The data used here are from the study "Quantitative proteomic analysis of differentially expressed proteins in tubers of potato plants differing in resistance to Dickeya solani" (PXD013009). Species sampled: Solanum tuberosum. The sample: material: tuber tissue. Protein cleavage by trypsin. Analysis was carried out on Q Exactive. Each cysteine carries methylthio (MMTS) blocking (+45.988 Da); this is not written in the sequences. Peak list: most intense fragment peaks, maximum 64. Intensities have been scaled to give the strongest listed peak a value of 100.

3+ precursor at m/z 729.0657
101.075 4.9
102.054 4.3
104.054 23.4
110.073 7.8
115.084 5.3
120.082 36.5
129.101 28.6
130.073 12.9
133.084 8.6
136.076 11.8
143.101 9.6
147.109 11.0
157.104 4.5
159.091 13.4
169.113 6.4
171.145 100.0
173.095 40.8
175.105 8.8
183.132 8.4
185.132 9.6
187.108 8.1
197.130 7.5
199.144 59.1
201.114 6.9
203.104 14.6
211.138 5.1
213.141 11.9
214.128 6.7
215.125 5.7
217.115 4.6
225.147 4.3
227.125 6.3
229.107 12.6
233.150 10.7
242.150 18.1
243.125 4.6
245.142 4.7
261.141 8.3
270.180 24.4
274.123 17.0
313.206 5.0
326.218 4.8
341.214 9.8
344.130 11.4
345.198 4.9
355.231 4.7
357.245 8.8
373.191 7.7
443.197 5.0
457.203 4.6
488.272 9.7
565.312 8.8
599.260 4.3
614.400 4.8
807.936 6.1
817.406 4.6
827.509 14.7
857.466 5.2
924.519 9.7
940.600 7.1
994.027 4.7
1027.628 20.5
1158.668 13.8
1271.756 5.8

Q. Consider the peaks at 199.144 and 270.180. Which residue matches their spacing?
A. Peak-to-peak difference 71.036; matches alanine (A), residue mass 71.037.

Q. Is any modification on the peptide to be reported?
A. Modifications to report: none.

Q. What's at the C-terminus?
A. Lysine, i.e. K.

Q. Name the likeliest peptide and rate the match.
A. VVAAMVNNDLMSLVNTRPLK, probability 0.99

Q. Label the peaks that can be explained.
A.
104.05  immonium M
129.10  y1-H2O
199.14  b2
242.15  internal VAA
270.18  b3
274.12  internal AAM
373.19  internal VAAM
457.20  internal NNDL
614.40  y5
807.94  y14^2+
827.51  y7
857.47  y15^2+
940.60  y8
994.03  y18^2+
1027.63  y9
1158.67  y10
1271.76  y11

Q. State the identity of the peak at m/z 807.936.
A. The ion observed at m/z 807.936 is y14^2+. It represents the last 14 residues (NNDLMSLVNTRPLK), charge 2+.

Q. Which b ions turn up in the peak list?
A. b2 and b3.

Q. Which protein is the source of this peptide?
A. Sec16 Sec23-binding domain-containing protein (KY290_003952, A0ABQ7WUE0), residues 618 to 637.